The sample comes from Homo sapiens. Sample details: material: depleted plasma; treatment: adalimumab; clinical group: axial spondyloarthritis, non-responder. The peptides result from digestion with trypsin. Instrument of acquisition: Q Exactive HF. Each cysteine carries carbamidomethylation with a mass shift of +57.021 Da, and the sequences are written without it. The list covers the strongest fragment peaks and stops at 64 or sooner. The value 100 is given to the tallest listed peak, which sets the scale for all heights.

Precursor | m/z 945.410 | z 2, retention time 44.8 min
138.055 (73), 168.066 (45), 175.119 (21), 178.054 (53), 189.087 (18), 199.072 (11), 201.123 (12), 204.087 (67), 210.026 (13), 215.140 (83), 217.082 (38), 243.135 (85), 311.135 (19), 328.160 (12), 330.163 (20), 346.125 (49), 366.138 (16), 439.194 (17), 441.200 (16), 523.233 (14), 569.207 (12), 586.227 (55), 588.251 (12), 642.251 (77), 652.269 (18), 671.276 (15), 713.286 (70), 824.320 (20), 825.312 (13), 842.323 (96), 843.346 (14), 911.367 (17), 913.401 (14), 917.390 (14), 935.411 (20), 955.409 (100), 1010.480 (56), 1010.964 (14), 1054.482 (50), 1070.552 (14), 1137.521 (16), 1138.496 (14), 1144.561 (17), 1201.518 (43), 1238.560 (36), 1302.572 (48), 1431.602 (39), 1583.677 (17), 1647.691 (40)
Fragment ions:
642.25: y6
713.29: y7
842.32: y8
955.41: y9
1054.48: y10
1201.52: y11
1302.57: y12
1431.60: y13
1647.69: y15
243.14: b2
330.16: b3
588.25: b5
935.41: b8
824.32: y8-H2O
825.31: y8-NH3
1137.52: y11-CH4SO
1238.56: y12-CH4SO
1583.68: y15-CH4SO
441.20: b4-H2O
671.28: b6-H2O
917.39: b8-H2O
215.14: a2
189.09: internal ES-CO
199.07: internal ES-H2O
217.08: internal ES
346.13: internal ESE
Peptide candidates: {"LESEETM(+15.99)VLEAHDAQGD": 0.99}
Modified residues: oxidation on M7
Molecular formula: C76H120N20O34S
Calculated monoisotopic mass: 1888.7997 Da
Share of listed intensity explained: 63%
Cleavage: one end was not made by the enzyme
Order not shown by the fragments: L1-E2, H12-D17